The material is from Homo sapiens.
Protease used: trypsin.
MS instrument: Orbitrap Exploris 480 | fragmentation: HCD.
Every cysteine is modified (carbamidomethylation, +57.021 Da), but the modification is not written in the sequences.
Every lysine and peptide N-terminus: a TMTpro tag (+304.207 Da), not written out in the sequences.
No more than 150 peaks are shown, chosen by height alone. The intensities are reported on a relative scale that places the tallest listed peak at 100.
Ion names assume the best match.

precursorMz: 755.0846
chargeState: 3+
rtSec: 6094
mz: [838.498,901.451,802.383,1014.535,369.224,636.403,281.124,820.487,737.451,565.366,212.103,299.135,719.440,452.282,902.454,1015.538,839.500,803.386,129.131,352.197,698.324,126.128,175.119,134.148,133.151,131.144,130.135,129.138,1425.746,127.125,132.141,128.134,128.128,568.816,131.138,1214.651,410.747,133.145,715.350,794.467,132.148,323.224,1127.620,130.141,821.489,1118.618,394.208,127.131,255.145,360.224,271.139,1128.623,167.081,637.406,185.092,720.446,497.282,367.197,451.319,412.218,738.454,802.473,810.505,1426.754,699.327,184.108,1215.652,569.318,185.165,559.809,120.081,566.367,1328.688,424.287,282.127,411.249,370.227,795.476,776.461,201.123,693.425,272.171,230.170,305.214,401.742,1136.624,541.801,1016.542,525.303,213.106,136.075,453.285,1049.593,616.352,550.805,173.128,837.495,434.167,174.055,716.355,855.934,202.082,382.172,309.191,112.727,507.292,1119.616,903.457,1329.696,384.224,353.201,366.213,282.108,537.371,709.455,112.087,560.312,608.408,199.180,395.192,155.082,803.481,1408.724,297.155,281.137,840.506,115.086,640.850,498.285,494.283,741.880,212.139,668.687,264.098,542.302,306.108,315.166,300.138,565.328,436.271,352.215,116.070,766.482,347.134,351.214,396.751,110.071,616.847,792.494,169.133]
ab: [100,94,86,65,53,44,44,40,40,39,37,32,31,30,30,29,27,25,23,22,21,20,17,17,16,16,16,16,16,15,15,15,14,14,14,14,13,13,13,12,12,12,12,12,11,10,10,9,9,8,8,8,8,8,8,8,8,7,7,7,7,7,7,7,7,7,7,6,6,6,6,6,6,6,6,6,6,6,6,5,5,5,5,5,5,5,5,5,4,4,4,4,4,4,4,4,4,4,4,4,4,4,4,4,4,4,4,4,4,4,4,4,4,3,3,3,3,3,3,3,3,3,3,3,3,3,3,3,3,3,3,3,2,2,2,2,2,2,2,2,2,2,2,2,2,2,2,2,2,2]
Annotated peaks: y1 +R 175.119, y2 +P 272.171, y3 +P 369.224, y4 +Q 497.282, y5 +W(diox) 715.350, y6 +S 802.383, y7 +V 901.451, y8 +L 1014.535, y9 +L 1127.620, y10 +S 1214.651, y11 +N 1328.688, y12 +P 1425.746, b1 +F 452.282, b2 +L 565.366, b3 +A 636.403, b4 +T 737.451, b5 +T 838.498, b7 +PN 1049.593, b8 +S 1136.624, y2-NH3 255.145, y3-H2O 351.214, y3-NH3 352.197, y5-NH3 698.324, y12-NH3 1408.724, b4-H2O 719.440, b5-H2O 820.487, b8-H2O 1118.618, a1 424.287, a2 537.371, a3 608.408, a4 709.455, a5 810.505, internal SL-CO 173.128, internal PN-CO 184.108, internal SL 201.123, internal NS 202.082, internal PN 212.103, internal PNS-H2O 281.124, internal NSL-H2O 297.155, internal PNS 299.135, internal SW(diox) 306.108, internal NSL 315.166, internal W(diox)Q 347.134, internal PNSL 412.218, internal SW(diox)Q 434.167, internal PNSLL 525.303, imm. R-NH3 112.087, imm. F 120.081, whole tag 305.214, reporter ion 126.128, reporter ion 127.125, reporter ion 127.131, reporter ion 128.128, reporter ion 128.134, reporter ion 129.131, reporter ion 129.138, reporter ion 130.135, reporter ion 130.141, reporter ion 131.138, reporter ion 131.144, reporter ion 132.141, reporter ion 132.148, reporter ion 133.145, reporter ion 133.151, reporter ion 134.148, internal PN isotope 213.106, internal PNS-H2O isotope 282.127, internal PNS isotope 300.138, y3-NH3 isotope 353.201, y3 isotope 370.227, b1 isotope 453.285, y4 isotope 498.285, b2 isotope 566.367, b3 isotope 637.406, y5-NH3 isotope 699.327, y5 isotope 716.355, b4-H2O isotope 720.446, b4 isotope 738.454, y6 isotope 803.386, b5-H2O isotope 821.489, b5 isotope 839.500, b5 2nd isotope 840.506, y7 isotope 902.454, y7 2nd isotope 903.457, y8 isotope 1015.538, y8 2nd isotope 1016.542, b8-H2O isotope 1119.616, y9 isotope 1128.623, y10 isotope 1215.652, y11 isotope 1329.696, y12 isotope 1426.754
Plausible peptides:
- FLATTPNSLLVSW(diox)QPPR (confidence 0.90)
Modified residues: dioxidation on W13; Monoisotopic mass: 2262.2333 Da; Precursor mass error: -0.6 ppm; Intensity explained: 84%; Bonds covered: 16 of 16; Measured neutral mass: 2262.232 Da; Order not fixed by the main ion series: none